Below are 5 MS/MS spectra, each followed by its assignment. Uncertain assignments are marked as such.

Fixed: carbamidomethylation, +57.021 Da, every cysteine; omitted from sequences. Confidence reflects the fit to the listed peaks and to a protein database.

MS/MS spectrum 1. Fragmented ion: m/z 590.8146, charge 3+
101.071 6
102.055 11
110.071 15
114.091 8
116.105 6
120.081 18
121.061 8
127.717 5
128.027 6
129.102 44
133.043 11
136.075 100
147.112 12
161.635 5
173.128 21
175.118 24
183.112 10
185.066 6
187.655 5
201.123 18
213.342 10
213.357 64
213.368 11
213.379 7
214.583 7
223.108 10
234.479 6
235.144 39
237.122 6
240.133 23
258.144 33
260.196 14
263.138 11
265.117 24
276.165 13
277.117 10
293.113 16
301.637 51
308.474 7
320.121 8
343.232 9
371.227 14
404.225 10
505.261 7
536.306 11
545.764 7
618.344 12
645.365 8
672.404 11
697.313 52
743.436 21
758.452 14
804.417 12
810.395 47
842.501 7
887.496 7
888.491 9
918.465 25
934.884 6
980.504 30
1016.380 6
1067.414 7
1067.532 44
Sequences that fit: none found

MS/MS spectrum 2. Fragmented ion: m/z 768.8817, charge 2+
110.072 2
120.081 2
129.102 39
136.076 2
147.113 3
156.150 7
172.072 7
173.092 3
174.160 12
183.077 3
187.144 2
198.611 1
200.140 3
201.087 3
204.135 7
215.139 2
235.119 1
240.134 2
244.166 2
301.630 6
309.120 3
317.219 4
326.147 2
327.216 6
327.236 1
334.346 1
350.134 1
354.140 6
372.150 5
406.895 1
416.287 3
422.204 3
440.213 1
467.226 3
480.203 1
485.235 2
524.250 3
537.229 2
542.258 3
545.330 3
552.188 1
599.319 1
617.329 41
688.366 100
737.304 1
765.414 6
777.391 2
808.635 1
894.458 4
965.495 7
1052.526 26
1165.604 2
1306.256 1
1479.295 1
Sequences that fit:
- EAGNISAEGYEVLGK: high, 98%
Ion assignments: y1-H2O 129.102, imm Y 136.076, y1 147.113, a2 173.092, b2-H2O 183.077, b2 201.087, y2 204.135, y3 317.219, int EGY 350.134, b4-H2O 354.140, b4 372.150, y4 416.287, b5-H2O 467.226, b5 485.235, y5 545.330, y7 765.414, y8 894.458, y9 965.495, y10 1052.526, y11 1165.604

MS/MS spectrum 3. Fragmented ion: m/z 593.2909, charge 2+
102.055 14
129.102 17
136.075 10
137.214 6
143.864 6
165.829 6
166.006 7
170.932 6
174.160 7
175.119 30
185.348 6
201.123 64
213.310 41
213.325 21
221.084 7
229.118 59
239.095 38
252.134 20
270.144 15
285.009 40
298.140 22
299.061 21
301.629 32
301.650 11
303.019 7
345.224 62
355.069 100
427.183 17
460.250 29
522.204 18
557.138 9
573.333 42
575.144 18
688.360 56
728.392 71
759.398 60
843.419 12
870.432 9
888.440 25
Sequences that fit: unassigned

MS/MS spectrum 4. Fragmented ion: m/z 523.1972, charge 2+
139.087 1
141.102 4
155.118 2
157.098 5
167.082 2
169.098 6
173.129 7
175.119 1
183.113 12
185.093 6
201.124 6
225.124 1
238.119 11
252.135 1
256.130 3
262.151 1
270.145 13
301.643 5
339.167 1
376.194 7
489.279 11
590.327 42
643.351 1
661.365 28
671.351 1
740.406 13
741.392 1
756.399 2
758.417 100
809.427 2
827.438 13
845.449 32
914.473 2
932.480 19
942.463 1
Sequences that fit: not identified

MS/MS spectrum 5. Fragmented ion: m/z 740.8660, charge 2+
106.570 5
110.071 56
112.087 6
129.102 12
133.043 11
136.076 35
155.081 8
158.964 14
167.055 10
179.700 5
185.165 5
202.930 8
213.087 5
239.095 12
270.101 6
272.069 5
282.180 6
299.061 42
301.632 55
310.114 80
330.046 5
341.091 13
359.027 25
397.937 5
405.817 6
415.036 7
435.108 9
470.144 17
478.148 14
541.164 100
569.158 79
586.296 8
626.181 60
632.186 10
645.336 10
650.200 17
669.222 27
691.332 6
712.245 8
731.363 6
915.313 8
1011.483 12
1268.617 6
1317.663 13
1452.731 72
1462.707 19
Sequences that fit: unidentified

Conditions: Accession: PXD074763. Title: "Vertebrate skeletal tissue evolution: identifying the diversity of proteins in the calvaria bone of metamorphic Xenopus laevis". This sample is of Xenopus laevis origin. The digest was prepared with trypsin. Acquisition instrument: Q Exactive HF-X. Processing: isotope clusters collapsed and converted to charge 1; other peaks left as measured.